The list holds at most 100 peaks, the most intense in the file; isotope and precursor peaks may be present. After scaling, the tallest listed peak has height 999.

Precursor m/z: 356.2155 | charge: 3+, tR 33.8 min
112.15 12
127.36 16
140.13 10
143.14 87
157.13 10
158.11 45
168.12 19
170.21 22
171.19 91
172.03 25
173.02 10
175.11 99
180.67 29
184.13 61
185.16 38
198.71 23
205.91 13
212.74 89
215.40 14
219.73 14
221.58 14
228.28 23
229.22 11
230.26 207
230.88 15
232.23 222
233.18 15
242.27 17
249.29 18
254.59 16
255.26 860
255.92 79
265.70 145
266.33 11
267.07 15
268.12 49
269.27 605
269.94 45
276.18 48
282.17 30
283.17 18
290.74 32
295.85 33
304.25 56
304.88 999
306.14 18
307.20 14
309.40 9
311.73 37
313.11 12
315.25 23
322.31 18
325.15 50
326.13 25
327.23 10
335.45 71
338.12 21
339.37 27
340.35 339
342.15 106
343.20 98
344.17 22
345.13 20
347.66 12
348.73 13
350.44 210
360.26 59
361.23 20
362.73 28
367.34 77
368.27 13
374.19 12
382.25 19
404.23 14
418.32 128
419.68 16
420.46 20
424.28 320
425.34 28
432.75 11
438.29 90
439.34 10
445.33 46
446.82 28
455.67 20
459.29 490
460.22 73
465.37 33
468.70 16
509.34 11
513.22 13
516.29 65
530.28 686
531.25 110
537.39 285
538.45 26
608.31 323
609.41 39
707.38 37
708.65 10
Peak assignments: b4(2+) = 304.88, y5 = 530.28, b3(2+) = 269.27, y4 = 459.29, b4 = 608.31, b2 = 424.28, b3 = 537.39, y2 = 232.23, y4(2+) = 230.26, y5(2+) = 265.70, b6(2+) = 418.32, y5+i = 531.25, y1 = 175.11, b2(2+) = 212.74, b1 = 367.34, y4+i = 460.22, y3 = 360.26, y1-NH3 = 158.11, b4+i = 609.41, b5 = 707.38, b2+i = 425.34, b7(2+) = 446.82, b3+i = 538.45, y3+i = 361.23, b1+i = 368.27
Hits:
1. [+229.1629]-HGLAVQGR	0.99
Precursor mass error: +0.1 ppm | Bond coverage: 7 of 7 | Source protein: Piwi-like protein (PAPYR_8495, A0ABQ8UHL6) | Stretches of unproven order: none

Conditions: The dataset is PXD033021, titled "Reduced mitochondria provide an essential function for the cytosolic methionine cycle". The biological source of the sample is Paratrimastix pyriformis. Conditions of this sample: material: cells; tmt channels: differential centrifugation subcellular fractions (LOPIT). The digestion used trypsin. MS2 spectra: CID, acquired on Orbitrap Fusion. Fragment masses are of low resolution, good to about 0.5 m/z.